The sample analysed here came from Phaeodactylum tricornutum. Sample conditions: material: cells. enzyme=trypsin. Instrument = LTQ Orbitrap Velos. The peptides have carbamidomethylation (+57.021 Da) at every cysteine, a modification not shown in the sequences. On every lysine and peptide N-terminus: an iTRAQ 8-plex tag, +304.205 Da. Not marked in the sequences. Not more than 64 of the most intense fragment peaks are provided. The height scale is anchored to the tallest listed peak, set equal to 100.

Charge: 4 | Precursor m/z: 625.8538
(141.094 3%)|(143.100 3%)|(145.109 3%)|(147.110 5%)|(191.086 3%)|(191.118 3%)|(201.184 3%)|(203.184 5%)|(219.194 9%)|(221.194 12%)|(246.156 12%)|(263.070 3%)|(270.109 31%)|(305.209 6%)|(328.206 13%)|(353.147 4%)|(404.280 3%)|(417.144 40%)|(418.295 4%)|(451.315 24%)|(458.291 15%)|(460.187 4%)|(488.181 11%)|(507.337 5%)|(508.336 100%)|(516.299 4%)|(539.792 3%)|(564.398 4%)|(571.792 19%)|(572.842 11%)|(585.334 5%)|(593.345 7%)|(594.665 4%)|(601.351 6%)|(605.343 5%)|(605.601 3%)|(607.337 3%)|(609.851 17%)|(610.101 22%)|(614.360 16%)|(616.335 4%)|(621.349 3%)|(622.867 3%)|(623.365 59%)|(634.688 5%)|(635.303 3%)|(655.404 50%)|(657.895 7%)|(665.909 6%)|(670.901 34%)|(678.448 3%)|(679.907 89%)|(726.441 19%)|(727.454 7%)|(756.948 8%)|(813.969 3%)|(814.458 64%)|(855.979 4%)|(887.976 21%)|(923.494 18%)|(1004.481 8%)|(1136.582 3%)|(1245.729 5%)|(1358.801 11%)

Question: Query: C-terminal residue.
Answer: The residue is lysine (K).

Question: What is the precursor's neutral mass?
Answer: 2499.386 Da, where the mass equals 4 times (m/z − 1.00728).

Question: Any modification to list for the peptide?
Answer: Yes, the peptide is modified: oxidation on M13.

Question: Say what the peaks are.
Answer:
246.156 → y2-17^2
263.070 → internal DM[+15.9949]
270.109 → internal PGD
305.209 → whole tag
328.206 → y3^2
417.144 → internal PGDM[+15.9949]
418.295 → b1
451.315 → y1
488.181 → internal PGDM[+15.9949]A
508.336 → y2
516.299 → b6^2
539.792 → y8-64^2
571.792 → y8^2
572.842 → b7^2
609.851 → precursor-64^4
610.101 → precursor-64^4 13C
614.360 → b8-18^2
621.349 → precursor-18^4
623.365 → b8^2
655.404 → y3
670.901 → b9-18^2
679.907 → b9^2
726.441 → y4
756.948 → b11^2
814.458 → b12^2
887.976 → b13^2
923.494 → b14^2
1245.729 → b8
1358.801 → b9

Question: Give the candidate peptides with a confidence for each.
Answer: {"LGDRWVLTIPGDM[+15.9949]AFGK": "99%"}